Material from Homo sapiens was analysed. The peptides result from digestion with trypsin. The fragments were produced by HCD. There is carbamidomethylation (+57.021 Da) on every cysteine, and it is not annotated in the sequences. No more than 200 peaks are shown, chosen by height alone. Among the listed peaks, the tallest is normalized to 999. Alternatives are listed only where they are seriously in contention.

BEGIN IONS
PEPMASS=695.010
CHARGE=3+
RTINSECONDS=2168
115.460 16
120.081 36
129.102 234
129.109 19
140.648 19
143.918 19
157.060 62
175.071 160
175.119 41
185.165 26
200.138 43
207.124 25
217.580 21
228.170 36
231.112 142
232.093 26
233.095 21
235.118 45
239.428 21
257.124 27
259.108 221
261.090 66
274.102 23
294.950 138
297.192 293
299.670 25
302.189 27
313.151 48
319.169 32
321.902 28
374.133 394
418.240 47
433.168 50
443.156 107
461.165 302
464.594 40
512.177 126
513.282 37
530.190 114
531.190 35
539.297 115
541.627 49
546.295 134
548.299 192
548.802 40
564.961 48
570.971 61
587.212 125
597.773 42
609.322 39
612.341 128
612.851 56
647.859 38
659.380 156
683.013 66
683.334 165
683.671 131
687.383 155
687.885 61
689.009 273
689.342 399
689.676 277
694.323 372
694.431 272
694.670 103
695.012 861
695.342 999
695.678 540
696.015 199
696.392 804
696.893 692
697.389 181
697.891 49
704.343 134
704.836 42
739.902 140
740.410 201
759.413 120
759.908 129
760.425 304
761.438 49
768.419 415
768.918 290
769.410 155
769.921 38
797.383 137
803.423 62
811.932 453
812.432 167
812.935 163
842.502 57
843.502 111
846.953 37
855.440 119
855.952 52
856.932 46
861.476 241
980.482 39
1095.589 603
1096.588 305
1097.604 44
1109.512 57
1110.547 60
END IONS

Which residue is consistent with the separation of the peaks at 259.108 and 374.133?
Measured gap 115.025 versus residue mass 115.027: a match to aspartate (D).

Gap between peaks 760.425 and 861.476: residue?
Here the gap is 101.051, a match for threonine (T) with its residue mass of 101.048.

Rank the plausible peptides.
[-17.0265]-QFDSSGSPAKPHTTLQVSGR (very high)

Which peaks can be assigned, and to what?
175.119 y1, 319.169 y3, 418.240 y4, 546.295 y5, 659.380 y6, 760.425 y7, 861.476 y8, 1095.589 y10, 548.299 y10++, 612.341 y11++, 647.859 y12++, 739.902 y14++, 768.419 y15++, 811.932 y16++, 855.440 y17++, 259.108 b2, 374.133 b3, 461.165 b4, 539.297 y10-H2O++, 687.383 y13-H2O++, 759.413 y15-H2O++, 759.908 y15-NH3++, 803.423 y16-NH3++, 443.156 b4-H2O, 530.190 b5-H2O, 587.212 b6-H2O, 231.112 a2, 433.168 a4, 689.009 prec-H2O+++, 689.342 prec-NH3+++, 695.012 prec+++, 157.060 internal-SS-H2O, 175.071 internal-SS, 200.138 internal-AK, 207.124 internal-PH-CO, 232.093 internal-SSG, 235.118 internal-PH, 297.192 internal-PAK, 313.151 internal-GSPA, 120.081 imm F, 531.190 b5-H2O isotope, 548.802 y10++ isotope, 687.885 y13-H2O++ isotope, 689.676 prec-NH3+++ isotope, 695.342 prec+++ isotope, 695.678 prec+++ 2nd isotope, 696.015 prec+++ 3rd isotope, 740.410 y14++ isotope, 768.918 y15++ isotope, 812.432 y16++ isotope, 812.935 y16++ 2nd isotope, 1096.588 y10 isotope

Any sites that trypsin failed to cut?
There are none.

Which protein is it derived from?
Partner and localizer of BRCA2 (PALB2, Q86YC2), residues 775 to 794.

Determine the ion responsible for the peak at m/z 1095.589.
The ion y10 accounts for m/z 1095.589: the last 10 residues (PHTTLQVSGR), charge 1+.

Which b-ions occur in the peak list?
b2, b3 and b4.